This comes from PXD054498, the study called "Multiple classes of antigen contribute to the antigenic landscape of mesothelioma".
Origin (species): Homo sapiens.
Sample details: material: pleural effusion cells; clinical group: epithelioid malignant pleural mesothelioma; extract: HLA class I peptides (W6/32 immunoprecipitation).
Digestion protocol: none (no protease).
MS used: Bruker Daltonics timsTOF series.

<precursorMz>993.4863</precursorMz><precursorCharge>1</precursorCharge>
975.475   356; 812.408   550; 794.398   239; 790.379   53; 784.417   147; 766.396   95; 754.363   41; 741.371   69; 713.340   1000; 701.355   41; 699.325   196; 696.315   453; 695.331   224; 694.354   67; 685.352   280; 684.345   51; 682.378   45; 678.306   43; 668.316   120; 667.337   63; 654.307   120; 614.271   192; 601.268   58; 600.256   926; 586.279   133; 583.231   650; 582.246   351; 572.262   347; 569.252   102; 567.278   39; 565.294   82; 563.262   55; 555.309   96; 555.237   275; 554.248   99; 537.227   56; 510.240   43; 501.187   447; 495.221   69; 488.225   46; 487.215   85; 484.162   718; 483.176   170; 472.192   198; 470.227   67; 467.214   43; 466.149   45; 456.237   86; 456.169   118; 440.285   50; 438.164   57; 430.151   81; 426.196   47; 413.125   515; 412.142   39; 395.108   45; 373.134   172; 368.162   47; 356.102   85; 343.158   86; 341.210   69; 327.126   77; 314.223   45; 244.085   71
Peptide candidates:
1) QEDGAVLVY (99%)
Error: -2.5 ppm
Explained intensity: 70%
Backbone bonds with an ion: 6 of 8
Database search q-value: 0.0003
Species: Homo sapiens
Residues whose order the peaks leave open: Q1-D3
Fragment assignments:
int(GAVL) 341.210
int(DGAV) 343.158
b(3) 373.134
b(4)-H2O 412.142
b(4)-NH3 413.125
b(4) 430.151
b(5)-H2O 483.176
b(5)-NH3 484.162
b(5) 501.187
a(6) 572.262
b(6)-H2O 582.246
b(6)-NH3 583.231
b(6) 600.256
b(6) M+1 601.268
a(7) 685.352
b(7)-H2O 695.331
b(7)-NH3 696.315
b(7) 713.340
a(8) 784.417
b(8)-H2O 794.398
b(8) 812.408
prec-H2O 975.475